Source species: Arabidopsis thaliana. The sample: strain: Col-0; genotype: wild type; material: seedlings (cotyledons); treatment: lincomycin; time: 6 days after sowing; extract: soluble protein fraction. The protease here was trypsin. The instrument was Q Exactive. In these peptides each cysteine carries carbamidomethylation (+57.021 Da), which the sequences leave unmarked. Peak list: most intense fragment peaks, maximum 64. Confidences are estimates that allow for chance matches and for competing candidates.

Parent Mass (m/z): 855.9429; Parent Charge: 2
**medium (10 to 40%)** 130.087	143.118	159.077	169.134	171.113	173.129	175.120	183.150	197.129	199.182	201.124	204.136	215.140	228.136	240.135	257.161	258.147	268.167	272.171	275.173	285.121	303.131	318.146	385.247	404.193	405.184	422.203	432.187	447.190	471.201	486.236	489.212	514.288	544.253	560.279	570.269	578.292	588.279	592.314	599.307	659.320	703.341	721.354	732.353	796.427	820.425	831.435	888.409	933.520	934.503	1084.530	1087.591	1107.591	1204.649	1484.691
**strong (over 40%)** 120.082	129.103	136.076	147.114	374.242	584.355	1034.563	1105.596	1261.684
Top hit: SGTGFGVATLVEW[Dioxidation]VQK (confidence 90%)
Modifications: dioxidation on W13
Formula: C77H119N19O25
Calculated mass: 1709.8625 Da
Intensity explained: 62%
Backbone bonds with an ion: 12 of 15
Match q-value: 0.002
Fragment matches: 147.114 = y1, 275.173 = y2, 374.242 = y3, 592.314 = y4, 721.354 = y5, 820.425 = y6, 933.520 = y7, 1034.563 = y8, 1105.596 = y9, 1204.649 = y10, 1261.684 = y11, 303.131 = b4, 129.103 = y1-H2O, 130.087 = y1-NH3, 257.161 = y2-H2O, 258.147 = y2-NH3, 703.341 = y5-H2O, 1087.591 = y9-H2O, 285.121 = b4-H2O, 432.187 = b5-H2O, 489.212 = b6-H2O, 588.279 = b7-H2O, 659.320 = b8-H2O, 143.118 = internal VA-CO, 159.077 = internal GT, 171.113 = internal VA, 197.129 = internal TL-H2O, 215.140 = internal TL, 228.136 = internal VQ, 318.146 = internal W[Dioxidation]V, 385.247 = internal VATL, 447.190 = internal VEW[Dioxidation], 560.279 = internal LVEW[Dioxidation], 120.082 = immonium F